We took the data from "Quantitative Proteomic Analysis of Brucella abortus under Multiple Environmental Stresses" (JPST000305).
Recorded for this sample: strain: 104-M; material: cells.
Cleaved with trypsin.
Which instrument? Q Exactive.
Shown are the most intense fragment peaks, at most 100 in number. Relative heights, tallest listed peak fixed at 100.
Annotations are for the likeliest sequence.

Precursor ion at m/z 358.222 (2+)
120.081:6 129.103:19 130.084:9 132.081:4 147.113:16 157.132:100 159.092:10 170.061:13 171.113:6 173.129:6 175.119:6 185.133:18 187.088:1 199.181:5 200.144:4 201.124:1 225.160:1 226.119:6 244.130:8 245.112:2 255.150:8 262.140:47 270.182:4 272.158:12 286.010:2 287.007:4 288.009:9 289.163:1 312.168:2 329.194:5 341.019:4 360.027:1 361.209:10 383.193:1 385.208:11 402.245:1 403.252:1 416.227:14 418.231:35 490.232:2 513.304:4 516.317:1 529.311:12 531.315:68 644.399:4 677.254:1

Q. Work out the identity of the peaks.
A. 129.10 is y1-H2O+ | 147.11 is y1+ | 157.13 is a2+ | 171.11 is internal LG | 244.13 is y2-H2O+ | 245.11 is y2-NH3+ | 262.14 is y2+ | 270.18 is internal LGV | 361.21 is y3+ | 385.21 is internal LGVD | 418.23 is y4+ | 513.30 is y5-H2O+ | 531.32 is y5+ | 644.40 is y6+

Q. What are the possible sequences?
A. AILGVDK, secure

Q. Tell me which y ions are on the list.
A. y1, y2, y3, y4, y5 and y6.

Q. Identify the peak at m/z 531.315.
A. Ion y5+ is the peak at m/z 531.315: the last 5 residues (LGVDK), charge 1+.

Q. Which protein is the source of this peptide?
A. Ornithine cyclodeaminase (ocd, Q59175), residues 158 to 164.

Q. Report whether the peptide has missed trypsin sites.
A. No missed cleavages.